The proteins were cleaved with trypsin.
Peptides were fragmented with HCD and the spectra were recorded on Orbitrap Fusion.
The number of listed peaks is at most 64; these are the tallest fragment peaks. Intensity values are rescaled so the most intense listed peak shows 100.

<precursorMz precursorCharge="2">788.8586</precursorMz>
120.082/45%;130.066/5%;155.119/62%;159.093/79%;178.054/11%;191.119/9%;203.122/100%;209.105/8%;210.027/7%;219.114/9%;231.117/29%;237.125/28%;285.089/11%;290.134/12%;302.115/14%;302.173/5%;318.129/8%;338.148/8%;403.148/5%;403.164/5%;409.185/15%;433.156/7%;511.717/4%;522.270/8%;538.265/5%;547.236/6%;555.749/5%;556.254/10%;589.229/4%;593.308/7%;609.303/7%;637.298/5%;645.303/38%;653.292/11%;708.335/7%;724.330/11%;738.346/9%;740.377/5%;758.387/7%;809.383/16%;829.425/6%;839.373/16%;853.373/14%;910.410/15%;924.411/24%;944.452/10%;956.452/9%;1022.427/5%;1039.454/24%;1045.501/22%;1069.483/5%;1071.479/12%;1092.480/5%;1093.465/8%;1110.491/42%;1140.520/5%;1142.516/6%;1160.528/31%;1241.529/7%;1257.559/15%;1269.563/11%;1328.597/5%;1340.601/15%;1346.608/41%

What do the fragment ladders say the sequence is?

Charge 2+ and m/z 788.8586 put the neutral mass of the precursor at 1575.703 Da.

Starting from water plus a proton (19.018), the y series reads from the C-terminus:
y2 237.125: +218.107 = a gap that fits A + F (order open)
y 645.303: +408.178 = a gap (residues unknown)
y 758.387: +113.084 = L/I
y 829.425: +71.038 = A
y 944.452: +115.027 = D
y 1045.501: +101.049 = T
y 1160.528: +115.027 = D
y 1346.608: +186.080 = W
End of the y ladder to MH+: 230.10 = a gap that fits E + T, or M + V (order open)

From the N-terminus, the b series, with one proton (1.007) as its origin:
b2 231.117: +230.110 = a gap that fits E + T, or M + V (order open)
b 1069.483: +838.366 = a gap (residues unknown)
b 1140.520: +71.037 = A
b 1269.563: +129.043 = E
b 1340.601: +71.038 = A
MH+ less water exceeds the last b ion by 218.10, corresponding to a gap that fits A + F (order open)

Joining the ladders at b 1069.483 and y 645.303: 137.07 = H

Reading, N- to C-terminus: [230.110 Da]WDTDALHAEA[218.107 Da] (unresolved stretches are given as masses). Any L could be I.

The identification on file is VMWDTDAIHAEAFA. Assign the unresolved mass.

The gap of 230.110 is VM, calculated 230.109.
The gap of 218.107 is FA, calculated 218.106.
Its calculated mass is 1575.703 Da, and the precursor gives 1575.703.

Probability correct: 0.99
Peak identities: 120.082 -> immonium F | 159.093 -> immonium W | 203.122 -> a(2) | 209.105 -> int(HA) | 219.114 -> y(2)-18 | 231.117 -> b(2) | 237.125 -> y(2) | 290.134 -> int(MW-28) | 302.115 -> int(WD) | 318.129 -> int(MW) | 338.148 -> int(HAE) | 403.148 -> int(DTDA) | 403.164 -> int(WDT) | 409.185 -> int(HAEA) | 433.156 -> int(MWD) | 645.303 -> y(6) | 740.377 -> y(7)-18 | 758.387 -> y(7) | 829.425 -> y(8) | 944.452 -> y(9) | 1045.501 -> y(10) | 1069.483 -> b(9) | 1140.520 -> b(10) | 1142.516 -> y(11)-18 | 1160.528 -> y(11) | 1269.563 -> b(11) | 1328.597 -> y(12)-18 | 1340.601 -> b(12) | 1346.608 -> y(12)